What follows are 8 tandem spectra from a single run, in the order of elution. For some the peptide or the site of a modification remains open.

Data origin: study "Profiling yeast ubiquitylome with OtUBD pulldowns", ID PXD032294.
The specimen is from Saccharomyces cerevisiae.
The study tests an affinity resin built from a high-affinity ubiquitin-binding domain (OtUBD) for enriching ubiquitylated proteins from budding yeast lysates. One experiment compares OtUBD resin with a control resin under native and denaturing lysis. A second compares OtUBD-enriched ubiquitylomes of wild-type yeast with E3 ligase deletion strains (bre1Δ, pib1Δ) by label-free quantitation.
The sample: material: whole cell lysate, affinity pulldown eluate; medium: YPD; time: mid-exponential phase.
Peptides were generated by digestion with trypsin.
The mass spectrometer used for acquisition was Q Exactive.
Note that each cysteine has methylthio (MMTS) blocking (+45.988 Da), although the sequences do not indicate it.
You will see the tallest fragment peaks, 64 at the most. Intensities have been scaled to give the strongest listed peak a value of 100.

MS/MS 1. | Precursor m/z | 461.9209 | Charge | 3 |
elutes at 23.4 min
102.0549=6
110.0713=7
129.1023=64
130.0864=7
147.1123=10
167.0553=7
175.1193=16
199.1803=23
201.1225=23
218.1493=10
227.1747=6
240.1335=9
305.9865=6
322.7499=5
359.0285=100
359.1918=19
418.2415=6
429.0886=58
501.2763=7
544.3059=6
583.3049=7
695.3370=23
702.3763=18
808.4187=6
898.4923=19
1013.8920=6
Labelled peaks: {"imm. E": 102.0549, "y1-H2O": 129.1023, "y1-NH3": 130.0864, "y1": 147.1123, "a2": 201.1225, "y3": 359.1918, "y5": 544.3059, "b5": 583.3049, "y7": 702.3763, "y9": 898.4923}
Peptide: VEKEPVGTGKPDK 95%
Molecular formula: C60H102N16O21
Calculated mass: 1382.7405 Da
Explained intensity: 38%
Bond coverage: 6 of 12
Residues whose order the peaks leave open: V1-E4, G7-T8, G9-K10, P11-D12

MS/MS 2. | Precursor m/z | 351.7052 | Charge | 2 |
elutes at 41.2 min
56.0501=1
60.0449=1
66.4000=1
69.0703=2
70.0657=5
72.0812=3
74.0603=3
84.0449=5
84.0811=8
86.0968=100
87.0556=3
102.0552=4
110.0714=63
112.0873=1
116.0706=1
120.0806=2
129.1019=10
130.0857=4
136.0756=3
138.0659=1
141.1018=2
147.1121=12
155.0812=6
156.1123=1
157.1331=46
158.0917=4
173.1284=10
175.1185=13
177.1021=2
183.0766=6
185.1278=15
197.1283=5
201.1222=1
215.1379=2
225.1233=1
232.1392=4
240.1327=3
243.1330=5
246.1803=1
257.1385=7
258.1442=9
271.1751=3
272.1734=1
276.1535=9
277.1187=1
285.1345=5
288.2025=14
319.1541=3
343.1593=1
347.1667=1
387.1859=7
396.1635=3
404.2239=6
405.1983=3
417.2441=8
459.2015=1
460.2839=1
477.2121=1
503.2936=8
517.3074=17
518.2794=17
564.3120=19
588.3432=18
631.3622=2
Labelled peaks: no ion series assigned
Peptide: unknown

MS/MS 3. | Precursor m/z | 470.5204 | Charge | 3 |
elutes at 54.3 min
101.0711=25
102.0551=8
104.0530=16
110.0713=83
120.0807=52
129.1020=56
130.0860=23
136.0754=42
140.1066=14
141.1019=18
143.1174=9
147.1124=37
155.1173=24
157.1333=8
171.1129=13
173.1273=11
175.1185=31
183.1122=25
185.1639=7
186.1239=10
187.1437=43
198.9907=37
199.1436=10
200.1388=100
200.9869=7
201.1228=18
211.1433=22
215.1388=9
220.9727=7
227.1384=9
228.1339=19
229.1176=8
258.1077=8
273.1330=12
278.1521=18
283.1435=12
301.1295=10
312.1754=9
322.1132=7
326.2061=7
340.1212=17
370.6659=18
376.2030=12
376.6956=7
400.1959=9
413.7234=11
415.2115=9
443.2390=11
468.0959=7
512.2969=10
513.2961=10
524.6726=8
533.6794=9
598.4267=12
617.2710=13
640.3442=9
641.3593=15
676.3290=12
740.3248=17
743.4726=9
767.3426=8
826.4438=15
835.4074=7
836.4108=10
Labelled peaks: no ion series assigned
Peptide: no peptide assigned

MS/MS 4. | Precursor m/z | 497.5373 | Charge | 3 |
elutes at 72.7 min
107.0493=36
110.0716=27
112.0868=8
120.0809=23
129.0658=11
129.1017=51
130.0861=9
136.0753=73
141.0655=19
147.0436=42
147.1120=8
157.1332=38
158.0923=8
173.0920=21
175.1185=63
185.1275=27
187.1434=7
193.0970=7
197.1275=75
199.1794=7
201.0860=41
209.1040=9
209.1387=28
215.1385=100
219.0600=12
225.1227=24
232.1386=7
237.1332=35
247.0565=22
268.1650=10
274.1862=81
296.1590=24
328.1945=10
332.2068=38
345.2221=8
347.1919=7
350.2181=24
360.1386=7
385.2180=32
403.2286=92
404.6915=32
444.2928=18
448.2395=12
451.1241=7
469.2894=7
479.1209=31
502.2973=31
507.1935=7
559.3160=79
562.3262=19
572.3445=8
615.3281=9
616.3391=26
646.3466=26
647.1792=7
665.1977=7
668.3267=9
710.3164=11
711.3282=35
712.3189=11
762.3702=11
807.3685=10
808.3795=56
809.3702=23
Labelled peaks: no ion series assigned
Peptide: no peptide assigned

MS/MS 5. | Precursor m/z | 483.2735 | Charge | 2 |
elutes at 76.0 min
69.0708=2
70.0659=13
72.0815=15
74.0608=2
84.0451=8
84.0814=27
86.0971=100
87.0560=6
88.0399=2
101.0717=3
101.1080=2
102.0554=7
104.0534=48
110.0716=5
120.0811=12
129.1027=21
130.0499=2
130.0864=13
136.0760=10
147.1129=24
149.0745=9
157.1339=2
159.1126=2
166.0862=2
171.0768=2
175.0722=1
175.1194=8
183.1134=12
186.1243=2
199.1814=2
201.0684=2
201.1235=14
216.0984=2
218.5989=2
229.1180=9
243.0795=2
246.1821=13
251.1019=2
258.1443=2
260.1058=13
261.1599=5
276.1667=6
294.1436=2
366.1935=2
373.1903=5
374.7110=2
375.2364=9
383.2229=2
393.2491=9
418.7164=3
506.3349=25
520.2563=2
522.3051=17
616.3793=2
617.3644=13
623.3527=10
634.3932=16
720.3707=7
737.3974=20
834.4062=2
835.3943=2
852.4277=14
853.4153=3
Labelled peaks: {"imm. V": 72.0815, "a1": 74.0608, "imm. K-NH3": 84.0814, "imm. L/I": 86.0971, "imm. D": 88.0399, "imm. K": 101.1080, "imm. F": 120.0811, "y1-H2O": 129.1027, "y1-NH3": 130.0864, "y1": 147.1129, "y2": 246.1821, "y3-H2O": 375.2364, "y3": 393.2491, "b6": 720.3707}
Peptide: TRLDSFVK 30%

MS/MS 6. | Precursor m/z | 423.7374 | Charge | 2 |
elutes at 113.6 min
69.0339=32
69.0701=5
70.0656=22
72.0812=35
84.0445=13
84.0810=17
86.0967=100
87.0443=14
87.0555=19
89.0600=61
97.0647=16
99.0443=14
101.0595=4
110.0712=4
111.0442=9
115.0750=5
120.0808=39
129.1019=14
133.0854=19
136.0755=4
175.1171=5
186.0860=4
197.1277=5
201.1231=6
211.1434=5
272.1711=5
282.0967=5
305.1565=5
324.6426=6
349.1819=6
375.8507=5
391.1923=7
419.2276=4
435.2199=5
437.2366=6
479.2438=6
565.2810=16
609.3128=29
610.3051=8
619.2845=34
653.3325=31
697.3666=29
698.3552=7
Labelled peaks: no ion series assigned
Peptide: no confident match

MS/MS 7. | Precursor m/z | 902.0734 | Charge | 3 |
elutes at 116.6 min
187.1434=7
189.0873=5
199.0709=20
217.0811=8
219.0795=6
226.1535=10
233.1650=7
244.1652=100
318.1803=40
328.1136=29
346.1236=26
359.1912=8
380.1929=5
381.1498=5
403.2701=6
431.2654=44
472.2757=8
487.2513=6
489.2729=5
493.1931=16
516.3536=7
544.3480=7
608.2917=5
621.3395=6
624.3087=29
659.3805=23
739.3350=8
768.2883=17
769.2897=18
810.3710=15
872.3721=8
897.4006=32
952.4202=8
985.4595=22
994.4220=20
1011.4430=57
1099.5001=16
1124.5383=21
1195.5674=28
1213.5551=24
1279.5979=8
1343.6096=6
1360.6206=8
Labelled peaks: no ion series assigned
Peptide: unidentified

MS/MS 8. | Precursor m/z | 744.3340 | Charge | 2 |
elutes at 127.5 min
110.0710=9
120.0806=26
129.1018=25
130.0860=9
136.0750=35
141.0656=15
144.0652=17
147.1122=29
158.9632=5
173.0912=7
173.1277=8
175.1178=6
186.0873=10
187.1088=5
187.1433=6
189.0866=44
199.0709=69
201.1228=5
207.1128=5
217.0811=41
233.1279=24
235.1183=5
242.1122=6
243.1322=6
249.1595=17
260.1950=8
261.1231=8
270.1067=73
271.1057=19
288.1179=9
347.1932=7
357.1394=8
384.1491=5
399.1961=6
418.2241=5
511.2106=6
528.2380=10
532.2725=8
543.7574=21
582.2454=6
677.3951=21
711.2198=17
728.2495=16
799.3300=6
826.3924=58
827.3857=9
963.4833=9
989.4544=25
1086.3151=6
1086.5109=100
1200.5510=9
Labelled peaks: no ion series assigned
Peptide: no confident match